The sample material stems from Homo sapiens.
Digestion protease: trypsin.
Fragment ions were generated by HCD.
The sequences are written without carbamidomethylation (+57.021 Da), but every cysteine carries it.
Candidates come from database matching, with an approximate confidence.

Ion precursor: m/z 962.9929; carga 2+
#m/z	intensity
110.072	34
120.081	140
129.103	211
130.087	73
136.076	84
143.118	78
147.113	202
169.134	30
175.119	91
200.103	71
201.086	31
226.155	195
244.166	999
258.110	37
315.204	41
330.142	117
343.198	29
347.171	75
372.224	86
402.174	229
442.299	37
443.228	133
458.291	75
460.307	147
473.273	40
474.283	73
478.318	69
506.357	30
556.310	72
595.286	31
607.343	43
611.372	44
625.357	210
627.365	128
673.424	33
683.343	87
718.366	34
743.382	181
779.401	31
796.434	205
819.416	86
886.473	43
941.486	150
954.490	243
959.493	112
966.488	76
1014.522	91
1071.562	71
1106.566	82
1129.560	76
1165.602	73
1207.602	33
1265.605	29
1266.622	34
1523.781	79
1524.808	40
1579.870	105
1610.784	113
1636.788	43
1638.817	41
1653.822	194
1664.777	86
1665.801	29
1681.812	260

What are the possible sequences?
[Carbamyl]-SRDPLAIYFTSGTTGAPK
Confidence in the match: 0.99

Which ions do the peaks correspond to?
244.166: y2+
1681.812: b16+
954.490: precursor-NH3++
402.174: b3+
129.103: y1-H2O+
796.434: b7+
147.113: y1+
226.155: y2-H2O+
1653.822: a16+
941.486: b8-H2O+
120.081: imm(F)
1610.784: b15+
959.493: b8+
683.343: b6+
372.224: y4+
819.416: y9+
1664.777: b16-NH3+
136.076: imm(Y)
1106.566: b9+
1523.781: y15+
966.488: y10+
1129.560: y11+
130.087: y1-NH3+
556.310: y6-H2O+
1638.817: y16+
315.204: y3+
473.273: y5+
718.366: y8+
1207.602: b10+
779.401: b7-NH3+
595.286: b5-NH3+

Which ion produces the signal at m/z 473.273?
The ion y5+ gives the peak at m/z 473.273; it corresponds to the last 5 residues (TGAPK), charge 1+.

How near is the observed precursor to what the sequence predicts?
Error +1.1 ppm vs. calculated m/z 962.9918.

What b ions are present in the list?
b3, b6, b7, b8, b9, b10, b15 and b16.